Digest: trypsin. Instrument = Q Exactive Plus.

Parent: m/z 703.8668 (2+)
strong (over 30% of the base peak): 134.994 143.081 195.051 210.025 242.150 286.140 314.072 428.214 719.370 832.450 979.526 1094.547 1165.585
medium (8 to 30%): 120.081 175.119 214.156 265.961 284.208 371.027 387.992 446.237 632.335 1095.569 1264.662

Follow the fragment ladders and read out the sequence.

The uncharged mass of the precursor at m/z 703.8668 (2+) is 1405.719 Da.

From the C-terminus, the y series, with water plus one proton (19.018) as its origin:
y1 175.119: +156.101 = R
y(n) 446.237: +271.118 = a gap (could be D + R, in either order)
y(n) 632.335: +186.098 = a gap (could be W, or S + V, in either order)
y(n) 719.370: +87.035 = S
y(n) 832.450: +113.080 = L/I
y(n) 979.526: +147.076 = F
y(n) 1094.547: +115.021 = D
y(n) 1165.585: +71.038 = A
y(n) 1264.662: +99.077 = V
Subtract the last y ion from the whole peptide (MH+): 142.06 = possibly A + A

b series from the N-terminal end, starting value H+ (1.007):
b(n) 143.081: +142.074 = possibly A + A
b(n) 242.150: +99.069 = V
b(n) 428.214: +186.064 = a gap (could be W, or A + D, or E + G, in either order)

The steps fix (142.074 Da)VADFLS(186.098 Da)(271.118 Da)R, where a mass stands for residues that they leave open. L stands for leucine or isoleucine, which have the same mass.

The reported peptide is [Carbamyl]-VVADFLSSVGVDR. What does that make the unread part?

[Carbamyl]-V weighs 142.074, for the gap of 142.074.
SV weighs 186.100, for the gap of 186.098.
GVD weighs 271.117, for the gap of 271.118.
The peptide's calculated mass is 1405.720 Da.

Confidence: very likely, 85%
Peak identities: imm(F) = 120.081 | b1 = 143.081 | y1 = 175.119 | a2 = 214.156 | b2 = 242.150 | VAD internal = 286.140 | b4 = 428.214 | y4 = 446.237 | y6 = 632.335 | y7 = 719.370 | y8 = 832.450 | y9 = 979.526 | y10 = 1094.547 | y11 = 1165.585 | y12 = 1264.662